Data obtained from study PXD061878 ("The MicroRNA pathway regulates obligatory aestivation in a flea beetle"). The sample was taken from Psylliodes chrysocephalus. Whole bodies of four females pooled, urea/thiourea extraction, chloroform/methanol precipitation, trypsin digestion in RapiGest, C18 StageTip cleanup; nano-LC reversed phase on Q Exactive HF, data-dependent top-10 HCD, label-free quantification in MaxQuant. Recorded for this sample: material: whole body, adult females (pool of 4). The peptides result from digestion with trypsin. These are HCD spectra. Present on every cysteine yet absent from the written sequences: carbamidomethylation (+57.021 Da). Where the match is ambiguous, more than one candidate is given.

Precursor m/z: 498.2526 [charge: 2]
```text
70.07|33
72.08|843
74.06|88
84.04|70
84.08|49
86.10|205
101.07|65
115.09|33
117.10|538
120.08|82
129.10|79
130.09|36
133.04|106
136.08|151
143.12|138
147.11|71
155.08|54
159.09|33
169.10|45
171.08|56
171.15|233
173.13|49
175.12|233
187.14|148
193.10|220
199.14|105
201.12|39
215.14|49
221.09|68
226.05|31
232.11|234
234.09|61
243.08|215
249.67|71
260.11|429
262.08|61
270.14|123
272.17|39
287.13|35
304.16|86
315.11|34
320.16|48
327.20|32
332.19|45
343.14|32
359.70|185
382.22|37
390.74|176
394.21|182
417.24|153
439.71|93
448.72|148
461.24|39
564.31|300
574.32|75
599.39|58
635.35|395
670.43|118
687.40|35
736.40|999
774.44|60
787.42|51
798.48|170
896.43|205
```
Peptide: VCTAFIER (99%)
Mods: only the fixed ones
Formula: C43H70N12O13S
Calculated monoisotopic mass: 994.4906 Da
Precursor mass error: +0.0 ppm
Backbone bonds with an ion: 7 of 7
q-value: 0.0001
Protein: Ubiquitin carboxyl-terminal hydrolase (PSYICH_LOCUS13794, A0A9P0GJK8)
Location: 209-216
Species: Psylliodes chrysocephalus
Precursor neutral mass: 994.491 Da
Order not shown by the fragments: none
Annotation:
```text
70.07|33 = ?
72.08|843 = imm(V)
74.06|88 = imm(T)
84.04|70 = imm(E-18)
84.08|49 = ?
86.10|205 = imm(L/I)
101.07|65 = ?
115.09|33 = ?
117.10|538 = ?
120.08|82 = imm(F)
129.10|79 = ?
130.09|36 = ?
133.04|106 = imm(C(cam))
136.08|151 = ?
143.12|138 = ?
147.11|71 = ?
155.08|54 = ?
159.09|33 = ?
169.10|45 = ?
171.08|56 = ?
171.15|233 = ?
173.13|49 = ?
175.12|233 = y1
187.14|148 = ?
193.10|220 = ?
199.14|105 = ?
201.12|39 = ?
215.14|49 = ?
221.09|68 = ?
226.05|31 = ?
232.11|234 = a2
234.09|61 = CT-28 internal
243.08|215 = ?
249.67|71 = ?
260.11|429 = b2
262.08|61 = CT internal
270.14|123 = ?
272.17|39 = ?
287.13|35 = y2-17
304.16|86 = y2
315.11|34 = ?
320.16|48 = TAF internal
327.20|32 = ?
332.19|45 = ?
343.14|32 = b3-18
359.70|185 = y6-18^2
382.22|37 = ?
390.74|176 = ?
394.21|182 = ?
417.24|153 = y3
439.71|93 = y7-18^2
448.72|148 = y7^2
461.24|39 = AFIE internal
564.31|300 = y4
574.32|75 = ?
599.39|58 = ?
635.35|395 = y5
670.43|118 = ?
687.40|35 = ?
736.40|999 = y6
774.44|60 = ?
787.42|51 = ?
798.48|170 = ?
896.43|205 = y7
```